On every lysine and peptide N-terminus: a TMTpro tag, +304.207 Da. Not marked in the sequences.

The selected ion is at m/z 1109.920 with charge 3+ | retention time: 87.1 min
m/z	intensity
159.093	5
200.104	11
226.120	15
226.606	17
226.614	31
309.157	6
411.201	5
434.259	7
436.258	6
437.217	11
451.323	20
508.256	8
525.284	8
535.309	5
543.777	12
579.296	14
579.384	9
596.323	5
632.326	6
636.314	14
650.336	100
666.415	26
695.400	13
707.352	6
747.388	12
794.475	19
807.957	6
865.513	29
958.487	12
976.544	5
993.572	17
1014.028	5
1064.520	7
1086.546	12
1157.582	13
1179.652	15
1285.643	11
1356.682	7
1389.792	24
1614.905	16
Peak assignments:
159.093 immonium W
200.104 int(QA)
226.120 int(QP)
309.157 int(PPN)
411.201 int(PNQA)
434.259 b1
436.258 int(PQPL)
437.217 int(PPNQ)
451.323 y1
508.256 int(PPNQA)
525.284 int(QPLW)
535.309 b2
579.384 y2
596.323 int(PLWQA)
632.326 b3-H2O
636.314 int(PPNQAQ)
650.336 b3
666.415 y3
695.400 y9++
747.388 b4
794.475 y4
807.957 y11++
865.513 y5
958.487 b6
976.544 y6-NH3
993.572 y6
1086.546 b7
1157.582 b8
1179.652 y7
1285.643 b9
1356.682 b10
1389.792 y9
1614.905 y11
Proposed peptides:
* ETDPPNQAQAQTQPQPLWQAQSQK (near certain, 99%)
Mods: only the fixed ones; Elemental formula: C132[13C]14H229N37[15N]4O47; Monoisotopic mass: 3326.7141 Da; Share of listed intensity explained: 84%; Protein match: CDKN1A interacting zinc finger protein 1 (Ciz1, Q8VEH2); Position in protein: 358-381; Protein's organism: Mus musculus; Precursor neutral mass: 3326.738 Da; Order not shown by the fragments: P5-N6, Q11-Q13, P14-Q15, P16-L17

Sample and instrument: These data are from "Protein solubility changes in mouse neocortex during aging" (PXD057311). Species of origin: Mus musculus. Recorded for this sample: run type: fraction series; material: neocortex; fraction: basic pH fraction 64. Cleavage enzyme: trypsin. Fragment spectra were generated by HCD and measured on Orbitrap Exploris 480.